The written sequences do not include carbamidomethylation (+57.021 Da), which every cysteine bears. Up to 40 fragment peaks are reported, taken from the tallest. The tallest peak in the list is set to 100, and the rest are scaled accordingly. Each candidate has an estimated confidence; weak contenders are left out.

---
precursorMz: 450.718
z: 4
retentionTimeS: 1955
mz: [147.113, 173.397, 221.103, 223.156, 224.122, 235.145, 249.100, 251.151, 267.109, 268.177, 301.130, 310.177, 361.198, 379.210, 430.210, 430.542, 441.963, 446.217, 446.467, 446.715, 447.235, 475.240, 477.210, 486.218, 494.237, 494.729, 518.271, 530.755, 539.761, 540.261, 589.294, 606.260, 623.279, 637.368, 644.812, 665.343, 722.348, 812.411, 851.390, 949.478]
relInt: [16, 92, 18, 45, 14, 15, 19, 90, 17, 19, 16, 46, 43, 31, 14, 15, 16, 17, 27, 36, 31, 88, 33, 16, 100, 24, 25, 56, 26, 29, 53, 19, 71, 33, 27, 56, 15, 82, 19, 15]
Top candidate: HLQDEVEHFFAHYK
Conf.: 0.99
Modifications: none
Monoisotopic mass: 1798.8427 Da
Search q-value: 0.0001
Protein's organism: Ferrimicrobium acidiphilum
Order not fixed by the main ion series: H1-L2
Annotated peaks:
m/z 147.113: y1
m/z 223.156: a2
m/z 224.122: y3²⁺
m/z 249.100: EH-H2O internal
m/z 251.151: b2
m/z 267.109: EH internal
m/z 301.130: HY internal
m/z 310.177: y2
m/z 361.198: b3-H2O
m/z 379.210: b3
m/z 430.210: y3-NH3
m/z 446.217: p-H2O⁴⁺
m/z 446.467: p-NH3⁴⁺
m/z 446.715: p-NH3⁴⁺+i
m/z 447.235: y3
m/z 475.240: y7²⁺
m/z 477.210: b4-NH3
m/z 486.218: b8-NH3²⁺
m/z 494.237: b4
m/z 494.729: b8²⁺
m/z 518.271: y4
m/z 530.755: y8-H2O²⁺
m/z 539.761: y8²⁺
m/z 540.261: y8²⁺+i
m/z 589.294: y9²⁺
m/z 623.279: b5
m/z 644.812: y10-H2O²⁺
m/z 665.343: y5
m/z 722.348: b6
m/z 812.411: y6
m/z 851.390: b7
m/z 949.478: y7

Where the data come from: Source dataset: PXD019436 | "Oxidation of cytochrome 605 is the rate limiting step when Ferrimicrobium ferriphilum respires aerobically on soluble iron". Biological source: Ferrimicrobium acidiphilum DSM 19497. The sample: run type: fraction series; strain: DSM 19497; material: cells; fraction: basic reverse phase fraction 11. The sample was digested using trypsin. Instrument: Orbitrap Fusion, HCD.